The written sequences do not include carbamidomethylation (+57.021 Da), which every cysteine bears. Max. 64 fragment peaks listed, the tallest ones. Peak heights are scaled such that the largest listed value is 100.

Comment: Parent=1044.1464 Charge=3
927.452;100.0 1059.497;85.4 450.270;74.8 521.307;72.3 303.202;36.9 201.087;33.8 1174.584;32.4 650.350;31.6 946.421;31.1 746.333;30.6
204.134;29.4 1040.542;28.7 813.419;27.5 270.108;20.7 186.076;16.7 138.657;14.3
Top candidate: unknown

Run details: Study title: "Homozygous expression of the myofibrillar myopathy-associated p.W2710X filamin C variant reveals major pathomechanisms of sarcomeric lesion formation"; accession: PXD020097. The sample was taken from Mus musculus. Sample details: material: soleus muscle fiber sarcoplasm, laser-microdissected; extract: tryptic digest. The protein sample was treated with trypsin for digestion. Measured on Q Exactive.